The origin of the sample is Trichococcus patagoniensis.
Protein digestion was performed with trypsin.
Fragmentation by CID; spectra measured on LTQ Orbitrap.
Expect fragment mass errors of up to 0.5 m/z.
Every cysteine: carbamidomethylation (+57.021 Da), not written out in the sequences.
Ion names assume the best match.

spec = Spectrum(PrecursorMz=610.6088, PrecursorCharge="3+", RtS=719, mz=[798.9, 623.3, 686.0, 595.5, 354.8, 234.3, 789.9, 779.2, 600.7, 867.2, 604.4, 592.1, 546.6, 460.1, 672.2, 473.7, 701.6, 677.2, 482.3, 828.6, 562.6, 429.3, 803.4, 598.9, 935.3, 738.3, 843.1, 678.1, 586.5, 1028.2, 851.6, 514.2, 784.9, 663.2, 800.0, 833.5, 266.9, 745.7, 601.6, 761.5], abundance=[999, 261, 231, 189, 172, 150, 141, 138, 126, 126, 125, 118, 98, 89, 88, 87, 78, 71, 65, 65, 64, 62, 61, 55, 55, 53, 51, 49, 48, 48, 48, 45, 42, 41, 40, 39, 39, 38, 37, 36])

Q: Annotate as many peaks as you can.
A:
y2 +SK	234.3
y4 +PE	460.1
y5 +Y	623.3
y6 +D	738.3
y7 +E	867.2
y12 2+	701.6
y13 2+ +R	779.2
b4	429.3
b8	803.4
b9 2+ +C	482.3
b10 2+ +E	546.6
b11 2+ +D	604.4
b12 2+ +Y	686.0
b14 2+ +PE	798.9
b14-H2O 2+	789.9
b15-H2O 2+	833.5
b9-NH3 2+ or b9-H2O 2+	473.7
b11-H2O 2+ or y9 2+	595.5

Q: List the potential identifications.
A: SGKRPGGYCEDYPESK [99%]

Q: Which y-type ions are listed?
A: y2, y4, y5, y6, y7, y12 and y13.

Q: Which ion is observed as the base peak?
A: The ion b14 2+ gives the peak at m/z 798.9; it corresponds to the first 14 residues (SGKRPGGYCEDYPE), charge 2+.

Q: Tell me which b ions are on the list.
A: b4, b8, b9, b10, b11, b12 and b14.

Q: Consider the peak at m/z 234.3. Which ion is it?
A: It is y2 at m/z 234.3: the last 2 residues (SK), charge 1+.